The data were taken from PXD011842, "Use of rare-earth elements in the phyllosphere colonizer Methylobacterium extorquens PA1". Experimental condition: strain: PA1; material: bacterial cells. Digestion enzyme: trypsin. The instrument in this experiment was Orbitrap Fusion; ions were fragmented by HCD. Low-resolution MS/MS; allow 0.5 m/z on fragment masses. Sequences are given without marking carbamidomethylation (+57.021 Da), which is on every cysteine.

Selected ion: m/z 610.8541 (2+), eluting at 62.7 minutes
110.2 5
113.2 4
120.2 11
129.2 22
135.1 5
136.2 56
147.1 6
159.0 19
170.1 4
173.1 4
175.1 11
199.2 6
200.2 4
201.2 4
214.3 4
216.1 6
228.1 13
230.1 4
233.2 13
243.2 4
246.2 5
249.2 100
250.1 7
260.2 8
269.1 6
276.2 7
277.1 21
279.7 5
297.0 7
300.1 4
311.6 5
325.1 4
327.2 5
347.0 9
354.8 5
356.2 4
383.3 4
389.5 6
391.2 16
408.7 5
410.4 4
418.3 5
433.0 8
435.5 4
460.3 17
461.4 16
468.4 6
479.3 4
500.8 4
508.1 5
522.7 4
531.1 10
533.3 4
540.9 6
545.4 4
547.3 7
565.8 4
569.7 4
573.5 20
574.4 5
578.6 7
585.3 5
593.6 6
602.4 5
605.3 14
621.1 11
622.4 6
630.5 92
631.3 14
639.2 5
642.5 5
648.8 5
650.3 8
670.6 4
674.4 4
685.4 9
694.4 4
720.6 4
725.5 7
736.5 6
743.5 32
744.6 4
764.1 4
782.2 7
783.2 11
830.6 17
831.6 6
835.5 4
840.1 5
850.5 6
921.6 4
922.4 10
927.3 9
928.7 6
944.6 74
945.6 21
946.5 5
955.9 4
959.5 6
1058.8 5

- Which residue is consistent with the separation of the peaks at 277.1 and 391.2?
  Taking the difference yields 114.1, in agreement with asparagine (N), residue mass 114.0.

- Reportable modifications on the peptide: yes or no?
  No, there is none to report.

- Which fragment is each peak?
  y1+ = 175.1, y2+ = 246.2, y4+ = 460.3, y5+ = 573.5, y6+ = 630.5, y7+ = 743.5, y8+ = 830.6, y9+ = 944.6, b2+ = 277.1, b3+ = 391.2, y2-H2O+ = 228.1, a2+ = 249.2, y6+ M+1 = 631.3, y7+ M+1 = 744.6, y8+ M+1 = 831.6, y9+ M+1 = 945.6

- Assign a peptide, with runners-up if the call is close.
  #1 YINSIGLTLAR (confidence 99%)